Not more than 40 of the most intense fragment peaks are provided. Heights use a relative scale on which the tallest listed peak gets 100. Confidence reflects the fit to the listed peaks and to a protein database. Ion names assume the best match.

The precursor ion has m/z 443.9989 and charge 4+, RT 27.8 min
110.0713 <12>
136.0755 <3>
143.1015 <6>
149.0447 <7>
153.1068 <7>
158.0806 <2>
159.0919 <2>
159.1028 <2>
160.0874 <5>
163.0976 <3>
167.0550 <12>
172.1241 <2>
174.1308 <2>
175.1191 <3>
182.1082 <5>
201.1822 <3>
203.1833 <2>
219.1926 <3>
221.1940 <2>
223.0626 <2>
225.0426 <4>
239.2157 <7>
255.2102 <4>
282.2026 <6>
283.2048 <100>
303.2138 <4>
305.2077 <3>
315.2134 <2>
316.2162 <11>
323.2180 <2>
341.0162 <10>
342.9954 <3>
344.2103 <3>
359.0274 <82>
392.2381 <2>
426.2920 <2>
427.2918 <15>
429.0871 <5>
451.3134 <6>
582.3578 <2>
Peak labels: -
Proposed peptides: no peptide assigned
Measured neutral mass: 1771.966 Da

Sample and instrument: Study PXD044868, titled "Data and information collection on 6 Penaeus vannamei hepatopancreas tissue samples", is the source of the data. The specimen is from Penaeus vannamei. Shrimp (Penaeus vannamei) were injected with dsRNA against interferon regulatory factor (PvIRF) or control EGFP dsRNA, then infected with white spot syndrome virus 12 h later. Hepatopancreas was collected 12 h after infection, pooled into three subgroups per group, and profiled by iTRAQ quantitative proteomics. Experimental condition: material: hepatopancreas; treatment: white spot syndrome virus infection; time: 12 h post infection. For digestion, trypsin was used. The mass spectrometer used for acquisition was Q Exactive HF.